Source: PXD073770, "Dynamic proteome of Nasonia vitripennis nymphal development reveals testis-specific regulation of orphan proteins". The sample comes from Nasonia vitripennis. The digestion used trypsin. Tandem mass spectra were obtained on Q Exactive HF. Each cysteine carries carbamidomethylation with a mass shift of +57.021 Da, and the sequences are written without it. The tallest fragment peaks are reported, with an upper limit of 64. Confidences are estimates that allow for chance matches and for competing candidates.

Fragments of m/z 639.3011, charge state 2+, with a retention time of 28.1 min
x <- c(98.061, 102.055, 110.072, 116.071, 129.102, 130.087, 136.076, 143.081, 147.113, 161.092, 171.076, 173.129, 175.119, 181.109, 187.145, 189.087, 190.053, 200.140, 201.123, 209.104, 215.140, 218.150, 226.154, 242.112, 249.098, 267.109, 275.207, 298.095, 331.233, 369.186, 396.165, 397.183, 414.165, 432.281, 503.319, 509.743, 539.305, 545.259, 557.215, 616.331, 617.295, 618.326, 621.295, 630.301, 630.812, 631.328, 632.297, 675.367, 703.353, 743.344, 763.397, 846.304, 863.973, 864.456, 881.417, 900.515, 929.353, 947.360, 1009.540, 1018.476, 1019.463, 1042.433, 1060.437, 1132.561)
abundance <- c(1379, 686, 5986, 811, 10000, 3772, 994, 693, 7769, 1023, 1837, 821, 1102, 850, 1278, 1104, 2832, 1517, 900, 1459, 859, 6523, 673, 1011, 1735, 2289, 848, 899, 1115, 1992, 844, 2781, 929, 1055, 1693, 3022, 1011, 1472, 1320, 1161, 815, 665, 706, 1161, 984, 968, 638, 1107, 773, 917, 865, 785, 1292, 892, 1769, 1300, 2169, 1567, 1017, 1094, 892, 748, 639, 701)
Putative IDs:
#1 STAHCW[Dioxidation]ATIAK (0.90)
Calculated monoisotopic mass: 1276.5870 Da; Precursor error: +0.5 ppm; Matched intensity: 67%; Cleavages seen: 9 of 10; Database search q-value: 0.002; From protein: ADP/ATP translocase (100117058, A0A7M7LMK5); Protein positions: 255-265; Protein's organism: Nasonia vitripennis; Neutral mass: 1276.588 Da; Stretches of unproven order: S1-T2
Fragment matches:
mz,ion
110.07,Imm-H
129.10,y1-H2O+
130.09,y1-NH3+
147.11,y1+
161.09,a2+
171.08,b2-H2O+
181.11,internal-AH-CO
187.15,internal-TI-CO
189.09,b2+
200.14,y2-H2O+
201.12,y2-NH3+
209.10,internal-AH
215.14,internal-TI
218.15,y2+
242.11,b3-H2O+
298.10,internal-HC
331.23,y3+
369.19,a4+
397.18,b4+
432.28,y4+
503.32,y5+
509.74,y8++
545.26,y9++
557.22,b5+
630.30,prec-H2O++
881.42,y7+
929.35,b8-H2O+
947.36,b8+
1018.48,y8+
1042.43,b9-H2O+
1060.44,b9+